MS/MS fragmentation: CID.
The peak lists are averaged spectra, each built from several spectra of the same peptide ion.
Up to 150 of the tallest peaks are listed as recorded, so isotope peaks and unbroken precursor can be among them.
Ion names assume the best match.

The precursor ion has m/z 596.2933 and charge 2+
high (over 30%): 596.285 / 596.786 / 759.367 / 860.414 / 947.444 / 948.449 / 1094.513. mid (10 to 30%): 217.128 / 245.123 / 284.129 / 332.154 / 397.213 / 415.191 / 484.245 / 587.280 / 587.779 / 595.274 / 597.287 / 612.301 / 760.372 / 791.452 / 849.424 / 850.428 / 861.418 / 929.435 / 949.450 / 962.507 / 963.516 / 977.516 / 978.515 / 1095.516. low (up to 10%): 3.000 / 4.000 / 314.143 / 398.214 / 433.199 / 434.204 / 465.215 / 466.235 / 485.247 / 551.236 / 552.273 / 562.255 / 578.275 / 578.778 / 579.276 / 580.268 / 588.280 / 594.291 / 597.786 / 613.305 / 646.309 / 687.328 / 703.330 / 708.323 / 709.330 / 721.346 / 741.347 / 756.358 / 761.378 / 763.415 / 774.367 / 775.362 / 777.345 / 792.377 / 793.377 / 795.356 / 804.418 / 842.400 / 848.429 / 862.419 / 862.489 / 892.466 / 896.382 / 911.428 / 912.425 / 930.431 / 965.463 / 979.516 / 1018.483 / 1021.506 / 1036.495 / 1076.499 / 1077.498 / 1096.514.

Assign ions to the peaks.
ion	m/z
a2	217.128
b2	245.123
y3	284.129
b3-H2O	314.143
b3	332.154
y4	397.213
y4 isotope	398.214
b4-H2O	415.191
b4	433.199
b4 isotope	434.204
y5-H2O	466.235
y5	484.245
y5 isotope	485.247
a5	552.273
b5-H2O	562.255
b5	580.268
prec-H2O^2+	587.280
prec-H2O^2+ isotope	587.779
prec-H2O^2+ 2nd isotope	588.280
y6-H2O	594.291
prec^2+	596.285
prec^2+ isotope	596.786
prec^2+ 2nd isotope	597.287
prec^2+ 3rd isotope	597.786
y6	612.301
y6 isotope	613.305
b6	708.323
b6 isotope	709.330
y7	759.367
y7 isotope	760.372
y7 2nd isotope	761.378
b7-H2O	777.345
b7	795.356
y8-H2O	842.400
y8	860.414
y8 isotope	861.418
y8 2nd isotope	862.419
y9-H2O	929.435
y9-H2O isotope	930.431
y9	947.444
y9 isotope	948.449
y9 2nd isotope	949.450
b9	965.463
b10-H2O	1018.483
b10	1036.495
y10-H2O	1076.499
y10-H2O isotope	1077.498
y10	1094.513
y10 isotope	1095.516
y10 2nd isotope	1096.514

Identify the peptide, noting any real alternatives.
PFSTFQSLGAH (99%)

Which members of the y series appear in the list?
y3, y4, y5, y6, y7, y8, y9 and y10.

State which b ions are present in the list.
b2, b3, b4, b5, b6, b7, b9 and b10.

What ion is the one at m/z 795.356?
The peak at m/z 795.356 belongs to b7, i.e. the first 7 residues (PFSTFQS), charge 1+.